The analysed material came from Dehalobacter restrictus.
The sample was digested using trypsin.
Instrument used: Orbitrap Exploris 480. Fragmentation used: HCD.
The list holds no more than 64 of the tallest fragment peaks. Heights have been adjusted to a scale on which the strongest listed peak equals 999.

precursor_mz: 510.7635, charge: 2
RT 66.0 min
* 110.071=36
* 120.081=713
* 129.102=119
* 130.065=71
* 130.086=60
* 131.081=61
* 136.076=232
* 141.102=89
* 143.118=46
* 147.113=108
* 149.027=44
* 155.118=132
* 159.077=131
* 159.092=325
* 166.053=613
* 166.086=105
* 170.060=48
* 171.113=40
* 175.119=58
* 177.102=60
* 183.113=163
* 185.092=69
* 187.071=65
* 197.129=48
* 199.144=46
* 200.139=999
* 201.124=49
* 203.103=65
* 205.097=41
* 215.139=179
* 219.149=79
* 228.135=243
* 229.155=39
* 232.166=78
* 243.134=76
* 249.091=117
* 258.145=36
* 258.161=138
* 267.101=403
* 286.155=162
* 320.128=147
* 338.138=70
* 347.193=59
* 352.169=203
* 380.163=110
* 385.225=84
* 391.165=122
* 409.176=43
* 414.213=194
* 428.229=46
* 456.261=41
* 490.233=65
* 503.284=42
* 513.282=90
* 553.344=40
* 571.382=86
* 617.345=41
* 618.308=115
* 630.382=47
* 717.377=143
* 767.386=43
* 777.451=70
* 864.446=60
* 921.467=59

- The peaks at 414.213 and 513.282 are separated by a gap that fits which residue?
  The gap amounts to 99.069; the matching residue is valine (V) at residue mass 99.068.

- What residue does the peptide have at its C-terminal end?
  Methionine, M.

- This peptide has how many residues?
  9 residues long.

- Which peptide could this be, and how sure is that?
  NIWVVAATM[Oxidation]
Reliability: 99%
Next best: none

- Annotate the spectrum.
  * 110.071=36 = ?
* 120.081=713 = ?
* 129.102=119 = ?
* 130.065=71 = ?
* 130.086=60 = ?
* 131.081=61 = ?
* 136.076=232 = ?
* 141.102=89 = ?
* 143.118=46 = int VA-CO
* 147.113=108 = ?
* 149.027=44 = ?
* 155.118=132 = ?
* 159.077=131 = ?
* 159.092=325 = imm W
* 166.053=613 = y(1)
* 166.086=105 = ?
* 170.060=48 = ?
* 171.113=40 = int VA
* 175.119=58 = ?
* 177.102=60 = ?
* 183.113=163 = ?
* 185.092=69 = ?
* 187.071=65 = ?
* 197.129=48 = ?
* 199.144=46 = int VV
* 200.139=999 = a(2)
* 201.124=49 = ?
* 203.103=65 = y(2)-CH4SO
* 205.097=41 = ?
* 215.139=179 = ?
* 219.149=79 = ?
* 228.135=243 = b(2)
* 229.155=39 = ?
* 232.166=78 = ?
* 243.134=76 = ?
* 249.091=117 = y(2)-H2O
* 258.145=36 = ?
* 258.161=138 = int WV-CO
* 267.101=403 = y(2)
* 286.155=162 = int WV
* 320.128=147 = y(3)-H2O
* 338.138=70 = y(3)
* 347.193=59 = ?
* 352.169=203 = ?
* 380.163=110 = ?
* 385.225=84 = int WVV
* 391.165=122 = y(4)-H2O
* 409.176=43 = y(4)
* 414.213=194 = b(3)
* 428.229=46 = ?
* 456.261=41 = int WVVA
* 490.233=65 = y(5)-H2O
* 503.284=42 = ?
* 513.282=90 = b(4)
* 553.344=40 = ?
* 571.382=86 = ?
* 617.345=41 = ?
* 618.308=115 = ?
* 630.382=47 = ?
* 717.377=143 = ?
* 767.386=43 = ?
* 777.451=70 = ?
* 864.446=60 = ?
* 921.467=59 = ?

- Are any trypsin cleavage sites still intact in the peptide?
  None.